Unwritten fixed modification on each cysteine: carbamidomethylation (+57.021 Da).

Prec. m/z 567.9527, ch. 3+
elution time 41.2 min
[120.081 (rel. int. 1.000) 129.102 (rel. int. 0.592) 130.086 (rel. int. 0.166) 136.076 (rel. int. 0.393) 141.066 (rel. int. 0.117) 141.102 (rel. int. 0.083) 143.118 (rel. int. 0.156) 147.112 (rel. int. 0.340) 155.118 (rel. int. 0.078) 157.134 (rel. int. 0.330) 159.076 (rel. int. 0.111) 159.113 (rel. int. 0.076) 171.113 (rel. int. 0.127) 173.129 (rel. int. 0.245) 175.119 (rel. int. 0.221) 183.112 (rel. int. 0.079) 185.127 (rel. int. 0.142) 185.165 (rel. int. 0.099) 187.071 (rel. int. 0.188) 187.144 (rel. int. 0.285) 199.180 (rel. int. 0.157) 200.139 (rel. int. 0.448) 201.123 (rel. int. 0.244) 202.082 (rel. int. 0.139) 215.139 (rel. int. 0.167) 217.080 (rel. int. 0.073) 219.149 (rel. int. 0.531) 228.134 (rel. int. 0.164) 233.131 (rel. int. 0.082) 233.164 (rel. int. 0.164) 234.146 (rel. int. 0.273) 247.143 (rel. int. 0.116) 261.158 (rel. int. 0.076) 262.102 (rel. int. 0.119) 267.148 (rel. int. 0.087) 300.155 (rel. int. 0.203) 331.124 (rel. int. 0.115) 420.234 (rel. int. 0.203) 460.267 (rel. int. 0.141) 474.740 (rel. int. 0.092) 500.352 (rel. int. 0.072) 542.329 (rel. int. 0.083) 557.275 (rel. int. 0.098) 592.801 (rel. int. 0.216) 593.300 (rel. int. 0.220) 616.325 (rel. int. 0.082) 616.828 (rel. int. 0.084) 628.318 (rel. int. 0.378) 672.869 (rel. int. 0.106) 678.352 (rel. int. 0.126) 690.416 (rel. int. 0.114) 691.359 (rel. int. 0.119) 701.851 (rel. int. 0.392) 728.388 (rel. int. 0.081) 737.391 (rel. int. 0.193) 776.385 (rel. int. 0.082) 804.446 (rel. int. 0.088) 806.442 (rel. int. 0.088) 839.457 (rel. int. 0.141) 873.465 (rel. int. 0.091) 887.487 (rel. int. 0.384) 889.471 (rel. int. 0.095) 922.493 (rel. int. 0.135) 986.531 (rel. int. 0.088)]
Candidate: ADIFAAGDHIDATAVSK (0.99)
Formula: C74H116N20O26
Calculated monoisotopic mass: 1700.8370 Da
Intensity explained: 37%
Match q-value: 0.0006
Order not fixed by the main ion series: A1-D2, G7-H9, D11-V15
Ion assignments:
120.081 Imm-F
129.102 y_1-H2O
701.851 y_14++
628.318 y_13++
147.112 y_1
234.146 y_2
593.300 y_12++ M+1
592.801 y_12++
300.155 b_3
187.071 b_2
130.086 y_1-NH3
691.359 y_7
159.076 a_2
557.275 y_11++
804.446 y_8

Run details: Peptides were generated by digestion with trypsin.